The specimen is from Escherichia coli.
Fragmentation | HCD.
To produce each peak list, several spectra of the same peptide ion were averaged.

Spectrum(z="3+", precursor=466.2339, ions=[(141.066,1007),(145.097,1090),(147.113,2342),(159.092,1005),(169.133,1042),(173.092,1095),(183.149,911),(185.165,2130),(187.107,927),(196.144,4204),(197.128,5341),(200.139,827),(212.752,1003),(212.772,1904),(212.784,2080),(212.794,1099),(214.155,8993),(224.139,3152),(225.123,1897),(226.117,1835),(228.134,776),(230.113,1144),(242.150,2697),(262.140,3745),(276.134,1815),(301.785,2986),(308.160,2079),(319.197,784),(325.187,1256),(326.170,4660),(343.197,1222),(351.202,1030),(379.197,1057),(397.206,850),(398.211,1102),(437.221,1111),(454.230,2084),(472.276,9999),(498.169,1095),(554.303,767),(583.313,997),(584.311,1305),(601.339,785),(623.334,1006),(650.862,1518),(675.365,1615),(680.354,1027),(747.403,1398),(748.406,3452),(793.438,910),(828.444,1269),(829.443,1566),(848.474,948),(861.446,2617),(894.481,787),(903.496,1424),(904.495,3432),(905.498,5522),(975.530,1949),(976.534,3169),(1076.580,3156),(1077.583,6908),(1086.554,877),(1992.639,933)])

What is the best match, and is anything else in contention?
QLT[Phospho]AGVFQPLDK
Chance of being right: 0.99

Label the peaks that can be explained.
147.113 y1 | 262.140 y2 | 472.276 y4 | 747.403 y6 | 903.496 y8 | 242.150 b2 | 583.313 y5-NH3 | 829.443 y7-NH3 | 224.139 b2-H2O | 225.123 b2-NH3 | 325.187 b3-H3PO4 | 214.155 a2 | 228.134 internal AGV | 326.170 internal PLD | 454.230 internal QPLD

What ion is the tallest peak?
The ion y4 gives the peak at m/z 472.276; it corresponds to the last 4 residues (PLDK), charge 1+.

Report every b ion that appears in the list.
b2.